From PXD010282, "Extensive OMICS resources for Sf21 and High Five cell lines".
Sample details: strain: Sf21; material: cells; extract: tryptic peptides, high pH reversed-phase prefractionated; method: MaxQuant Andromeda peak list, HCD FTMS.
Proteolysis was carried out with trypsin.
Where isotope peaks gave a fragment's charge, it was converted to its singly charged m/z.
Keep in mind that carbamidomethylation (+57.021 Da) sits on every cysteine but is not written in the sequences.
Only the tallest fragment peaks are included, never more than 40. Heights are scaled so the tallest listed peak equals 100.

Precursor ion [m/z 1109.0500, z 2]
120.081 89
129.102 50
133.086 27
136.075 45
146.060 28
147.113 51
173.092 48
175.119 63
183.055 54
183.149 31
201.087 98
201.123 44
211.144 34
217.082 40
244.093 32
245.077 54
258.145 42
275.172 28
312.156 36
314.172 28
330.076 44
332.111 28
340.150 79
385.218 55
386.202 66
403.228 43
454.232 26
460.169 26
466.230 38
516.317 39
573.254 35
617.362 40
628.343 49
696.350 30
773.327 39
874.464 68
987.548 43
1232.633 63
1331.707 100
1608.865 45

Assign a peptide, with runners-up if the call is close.
AEISEDQIVNMIEQTIQQK [good]

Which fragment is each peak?
147.11 = y1; 275.17 = y2; 403.23 = y3; 516.32 = y4; 617.36 = y5; 874.46 = y7; 987.55 = y8; 1232.63 = y10; 1331.71 = y11; 201.09 = b2; 314.17 = b3; 773.33 = b7; 129.10 = y1-H2O; 258.15 = y2-NH3; 385.22 = y3-H2O; 386.20 = y3-NH3; 173.09 = a2; 201.12 = int. IS; 217.08 = int. SE; 244.09 = int. DQ; 245.08 = int. ED; 332.11 = int. SED; 460.17 = int. SEDQ

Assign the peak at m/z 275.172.
m/z 275.172 is y2: the last 2 residues (QK), charge 1+.